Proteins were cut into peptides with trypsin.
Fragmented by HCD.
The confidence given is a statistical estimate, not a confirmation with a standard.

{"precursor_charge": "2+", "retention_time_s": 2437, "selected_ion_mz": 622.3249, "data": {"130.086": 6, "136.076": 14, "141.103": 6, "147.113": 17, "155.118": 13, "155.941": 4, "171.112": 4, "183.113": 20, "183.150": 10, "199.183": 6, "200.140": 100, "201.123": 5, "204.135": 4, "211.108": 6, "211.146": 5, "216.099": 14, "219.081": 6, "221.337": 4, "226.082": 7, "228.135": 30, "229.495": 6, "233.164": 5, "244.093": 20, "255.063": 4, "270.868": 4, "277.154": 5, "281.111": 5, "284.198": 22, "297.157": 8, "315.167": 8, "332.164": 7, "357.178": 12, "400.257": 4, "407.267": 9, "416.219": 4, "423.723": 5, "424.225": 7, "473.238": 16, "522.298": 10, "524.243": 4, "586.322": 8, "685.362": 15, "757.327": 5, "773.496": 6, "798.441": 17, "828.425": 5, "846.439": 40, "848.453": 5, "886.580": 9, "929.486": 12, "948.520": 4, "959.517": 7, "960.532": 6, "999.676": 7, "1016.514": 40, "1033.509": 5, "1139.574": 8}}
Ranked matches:
#1 NLSMLYDFIK: 0.99
Modifications: none
Elemental formula: C58H90N12O16S
Calculated monoisotopic mass: 1242.6318 Da
Share of listed intensity explained: 52%
Backbone bonds with an ion: 7 of 9
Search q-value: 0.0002
Ions assigned: y1-17 (130.086); immonium Y (136.076); y1 (147.113); internal LS-18 (183.113); a2 (200.140); internal LS (201.123); b2-17 (211.108); internal SM (219.081); b2 (228.135); internal LY (277.154); b3-18 (297.157); b3 (315.167); internal LSM (332.164); y3 (407.267); y4 (522.298); y5 (685.362); y6 (798.441); y7 (929.486); y8 (1016.514)
Probably co-isolated: LGILPYLGPDGK, 2+, precursor 621.86. Ions: b2 (171.112); y2 (204.135); b3 (284.198); y5 (473.238); y6 (586.322); y8 (846.439); y9 (959.517)